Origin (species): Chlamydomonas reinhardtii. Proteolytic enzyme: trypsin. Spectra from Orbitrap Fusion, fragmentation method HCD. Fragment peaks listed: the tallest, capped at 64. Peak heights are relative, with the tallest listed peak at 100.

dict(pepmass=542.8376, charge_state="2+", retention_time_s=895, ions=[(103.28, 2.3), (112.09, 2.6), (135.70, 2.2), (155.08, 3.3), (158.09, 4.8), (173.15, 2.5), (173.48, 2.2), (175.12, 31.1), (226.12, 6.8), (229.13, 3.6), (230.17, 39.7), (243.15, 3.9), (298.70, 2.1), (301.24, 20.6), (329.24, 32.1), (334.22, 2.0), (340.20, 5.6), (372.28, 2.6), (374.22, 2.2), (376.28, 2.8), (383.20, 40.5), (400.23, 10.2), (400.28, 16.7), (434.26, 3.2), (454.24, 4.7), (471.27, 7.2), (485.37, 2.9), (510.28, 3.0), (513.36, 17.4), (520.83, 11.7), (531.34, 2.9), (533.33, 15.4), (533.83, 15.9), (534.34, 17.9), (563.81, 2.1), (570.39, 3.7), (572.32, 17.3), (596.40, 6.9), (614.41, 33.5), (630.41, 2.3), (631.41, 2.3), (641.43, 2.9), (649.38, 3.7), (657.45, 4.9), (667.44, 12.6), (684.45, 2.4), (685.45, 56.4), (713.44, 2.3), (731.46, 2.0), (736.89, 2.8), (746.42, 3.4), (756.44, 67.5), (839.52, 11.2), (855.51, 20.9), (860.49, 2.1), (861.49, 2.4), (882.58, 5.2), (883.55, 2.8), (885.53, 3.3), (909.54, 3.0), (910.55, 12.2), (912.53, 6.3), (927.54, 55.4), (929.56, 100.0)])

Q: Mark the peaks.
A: 175.12 -> y1, 400.23 -> y4, 471.27 -> y5, 572.32 -> y6, 756.44 -> y8, 329.24 -> b1, 400.28 -> b2, 513.36 -> b3, 614.41 -> b4, 685.45 -> b5, 839.52 -> b7, 910.55 -> b8, 158.09 -> y1-NH3, 229.13 -> y2-NH3, 383.20 -> y4-NH3, 454.24 -> y5-NH3, 596.40 -> b4-H2O, 667.44 -> b5-H2O, 301.24 -> a1, 372.28 -> a2, 485.37 -> a3, 657.45 -> a5, 533.83 -> parent-H2O 2+, 155.08 -> PG internal, 226.12 -> APG internal, 112.09 -> R-NH3 immonium, 230.17 -> intact tag, 534.34 -> parent-H2O 2+ isotope

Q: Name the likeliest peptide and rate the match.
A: (tmt)-VALTAPGAR (confident)

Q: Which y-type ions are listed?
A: y1, y4, y5, y6 and y8.

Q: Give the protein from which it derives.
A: SAM domain-containing protein (CHLRE_16g687966v5, A0A2K3CW66), residues 704 to 712.